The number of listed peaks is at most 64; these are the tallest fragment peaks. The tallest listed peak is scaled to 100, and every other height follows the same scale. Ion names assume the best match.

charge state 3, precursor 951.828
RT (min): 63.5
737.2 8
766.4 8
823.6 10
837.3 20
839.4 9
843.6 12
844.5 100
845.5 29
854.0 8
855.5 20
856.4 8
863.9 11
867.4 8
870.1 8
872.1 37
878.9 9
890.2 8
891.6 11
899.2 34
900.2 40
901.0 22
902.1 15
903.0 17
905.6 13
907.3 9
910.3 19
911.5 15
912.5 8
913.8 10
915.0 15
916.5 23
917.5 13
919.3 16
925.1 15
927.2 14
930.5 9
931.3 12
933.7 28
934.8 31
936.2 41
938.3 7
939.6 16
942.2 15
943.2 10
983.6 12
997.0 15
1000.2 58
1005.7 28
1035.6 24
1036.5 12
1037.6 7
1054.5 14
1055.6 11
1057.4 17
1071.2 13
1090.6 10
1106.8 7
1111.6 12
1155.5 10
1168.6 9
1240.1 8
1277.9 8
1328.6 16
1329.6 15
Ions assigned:
844.5 y8
1057.4 y11
843.6 y19++
872.1 y20++
900.2 y21++
936.2 y22++
1000.2 y24++
1035.6 y25++
1071.2 y26++
1106.8 y27++
1277.9 y30++
855.5 b9
983.6 b11
1054.5 b12
1111.6 b13
1168.6 b14
899.2 b22++
1005.7 b25++
1240.1 b30++
766.4 b8-H2O
890.2 b22-H2O++
845.5 y8 iso1
856.4 b9 iso1
1055.6 b12 iso1
Sequence: VTVTQLAAAGAAGGPSGGTTGAGGVPSADVSLR
Assignment confidence: 90%
Other candidates: none found
Mods: none; Chemical formula: C119H201N37O44; Intensity explained: 51%; Backbone bonds with an ion: 12 of 32; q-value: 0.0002

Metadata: The enzyme used for digestion was trypsin. Peptides were fragmented with CID. The fragment scans are low resolution (about ±0.5 m/z).